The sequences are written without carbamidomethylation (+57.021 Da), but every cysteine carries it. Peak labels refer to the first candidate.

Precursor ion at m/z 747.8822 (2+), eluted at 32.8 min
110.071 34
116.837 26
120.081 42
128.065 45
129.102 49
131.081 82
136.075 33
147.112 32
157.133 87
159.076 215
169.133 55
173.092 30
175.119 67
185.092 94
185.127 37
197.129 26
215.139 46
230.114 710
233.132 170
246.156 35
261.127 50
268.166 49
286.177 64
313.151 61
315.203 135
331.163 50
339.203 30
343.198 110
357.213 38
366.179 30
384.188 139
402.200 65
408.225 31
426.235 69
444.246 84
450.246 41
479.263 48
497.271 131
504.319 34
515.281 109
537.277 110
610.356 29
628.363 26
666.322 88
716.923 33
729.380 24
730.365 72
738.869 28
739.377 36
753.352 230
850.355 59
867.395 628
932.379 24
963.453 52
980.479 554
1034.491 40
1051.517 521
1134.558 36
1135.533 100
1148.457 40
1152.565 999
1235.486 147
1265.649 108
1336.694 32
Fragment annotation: 175.12 -> y1 +R, 246.16 -> y2 +A, 450.25 -> y4 +GF, 537.28 -> y5 +S, 666.32 -> y6 +E, 753.35 -> y7 +S, 867.40 -> y8 +N, 980.48 -> y9 +L, 1051.52 -> y10 +A, 1152.57 -> y11 +T, 1265.65 -> y12 +I, 1336.69 -> y13 +A, 159.08 -> b2 +SA, 230.11 -> b3 +A, 343.20 -> b4 +I, 444.25 -> b5 +T, 515.28 -> b6 +A, 628.36 -> b7 +L, 963.45 -> y9-NH3, 1034.49 -> y10-NH3, 1134.56 -> y11-H2O, 1135.53 -> y11-NH3, 426.24 -> b5-H2O, 497.27 -> b6-H2O, 610.36 -> b7-H2O, 131.08 -> a2, 315.20 -> a4, 738.87 -> parent-H2O²⁺, 157.13 -> internal AI-CO, 173.09 -> internal TA, 185.13 -> internal AI, 197.13 -> internal IT-H2O, 215.14 -> internal IT, 268.17 -> internal AIT-H2O, 286.18 -> internal AIT, 357.21 -> internal AAIT, 120.08 -> Imm-F, 739.38 -> parent-H2O²⁺+i
Hits:
1. SAAITALNSESGFAR, 0.99
Modified residues: none | Monoisotopic mass: 1493.7474 Da | Precursor error: +1.6 ppm | Intensity explained: 80% | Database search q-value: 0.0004 | Order not shown by the fragments: S1-A2, G12-F13

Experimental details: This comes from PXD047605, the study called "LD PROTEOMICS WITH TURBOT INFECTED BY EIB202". Sample origin: Scophthalmus maximus. Conditions of this sample: material: liver lipid droplets; time: 48 hours post-injection; treatment: PBS injection (control). Proteins were proteolysed with trypsin. Instrument: Q Exactive HF (fragmentation by HCD).